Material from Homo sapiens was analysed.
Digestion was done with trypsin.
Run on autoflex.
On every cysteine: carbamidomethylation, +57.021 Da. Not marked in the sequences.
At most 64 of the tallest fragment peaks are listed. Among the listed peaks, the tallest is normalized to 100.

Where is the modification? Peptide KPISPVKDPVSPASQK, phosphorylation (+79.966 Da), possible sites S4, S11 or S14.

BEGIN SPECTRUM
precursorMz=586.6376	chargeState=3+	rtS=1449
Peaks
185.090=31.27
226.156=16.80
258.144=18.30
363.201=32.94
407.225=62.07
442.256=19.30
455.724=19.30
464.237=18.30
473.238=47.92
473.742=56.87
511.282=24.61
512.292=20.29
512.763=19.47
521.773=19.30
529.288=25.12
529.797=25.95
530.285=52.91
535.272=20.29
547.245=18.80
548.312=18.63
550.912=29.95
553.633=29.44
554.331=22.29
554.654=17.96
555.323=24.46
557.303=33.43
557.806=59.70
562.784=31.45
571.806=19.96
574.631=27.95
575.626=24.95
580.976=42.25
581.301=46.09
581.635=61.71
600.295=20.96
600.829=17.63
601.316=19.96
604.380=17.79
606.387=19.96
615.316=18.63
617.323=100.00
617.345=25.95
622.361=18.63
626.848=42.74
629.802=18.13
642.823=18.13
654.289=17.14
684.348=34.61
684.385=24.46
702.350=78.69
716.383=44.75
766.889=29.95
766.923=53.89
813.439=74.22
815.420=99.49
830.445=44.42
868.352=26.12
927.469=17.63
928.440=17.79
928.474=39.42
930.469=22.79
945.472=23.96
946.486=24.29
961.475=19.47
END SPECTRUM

On the basis of y6+ at 617.323, b6+ at 702.350 and y8+ at 813.439, the site that fits is S4, not S11. Supporting ion data: y6+ at 617.323, b6+ at 702.350 and y8+ at 813.439. Fit: S4, not S14. The modification lies on S4, hence KPIS(+79.97)PVKDPVSPASQK.

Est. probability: 99%
Fragment annotation: 185.090 (internal-SP), 226.156 (b2+), 258.144 (y2-NH3+), 407.225 (y8++), 464.237 (b8-H2O++), 473.238 (b8++), 473.742 (b8++ iso1), 512.292 (y5-H2O+), 512.763 (b9-H2O++), 521.773 (b9++), 530.285 (y5+), 562.784 (b10-NH3++), 580.976 (precursor-NH3+++), 600.295 (y6-NH3+), 604.380 (b6-H3PO4+), 617.323 (y6+), 626.848 (y12++), 684.348 (b6-H2O+), 702.350 (b6+), 716.383 (y7+), 766.889 (y14++), 813.439 (y8+), 815.420 (y15++), 830.445 (b7+), 927.469 (b8-H2O+), 928.440 (b8-NH3+), 928.474 (y9+), 945.472 (b8+)